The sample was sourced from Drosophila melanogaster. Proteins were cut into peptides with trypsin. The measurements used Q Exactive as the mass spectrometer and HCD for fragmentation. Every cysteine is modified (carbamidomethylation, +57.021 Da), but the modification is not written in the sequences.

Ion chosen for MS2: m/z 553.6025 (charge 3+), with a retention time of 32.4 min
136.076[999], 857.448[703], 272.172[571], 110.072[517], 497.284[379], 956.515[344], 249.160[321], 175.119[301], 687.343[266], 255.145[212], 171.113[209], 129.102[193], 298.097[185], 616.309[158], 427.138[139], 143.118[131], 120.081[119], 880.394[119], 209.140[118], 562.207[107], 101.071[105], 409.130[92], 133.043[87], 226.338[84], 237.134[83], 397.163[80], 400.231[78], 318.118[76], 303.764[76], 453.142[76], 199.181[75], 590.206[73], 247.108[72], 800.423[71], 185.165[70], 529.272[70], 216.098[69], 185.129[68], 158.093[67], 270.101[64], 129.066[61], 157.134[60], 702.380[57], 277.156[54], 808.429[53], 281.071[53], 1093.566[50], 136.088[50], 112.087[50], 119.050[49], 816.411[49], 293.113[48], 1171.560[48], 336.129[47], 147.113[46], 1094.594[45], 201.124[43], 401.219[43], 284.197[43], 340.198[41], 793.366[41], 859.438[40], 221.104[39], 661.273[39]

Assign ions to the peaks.
y1+	175.12
y2+	272.17
y3+	401.22
y4+	529.27
y5+	616.31
y6+	687.34
y7+	800.42
y8+	857.45
y9+	956.52
y10+	1093.57
b2+	277.16
y1-NH3+	158.09
y2-NH3+	255.15
a2+	249.16
int(GI-CO)	143.12
int(IA-CO)	157.13
int(GI)	171.11
int(IA)	185.13
int(HV-CO)	209.14
int(SQ)	216.10
int(HV)	237.13
int(CH-CO)	270.10
int(YE)	293.11
int(CH)	298.10
int(CHV)	397.16
int(ECH-H2O)	409.13
int(ECH)	427.14
int(YEC)	453.14
int(YECH)	590.21
immonium Q	101.07
immonium H	110.07
immonium R-NH3	112.09
immonium C(cam)	133.04
immonium Y	136.08

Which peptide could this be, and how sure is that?
IYECHVGIASQEPR - almost certain, 99%

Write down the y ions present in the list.
y1, y2, y3, y4, y5, y6, y7, y8, y9 and y10.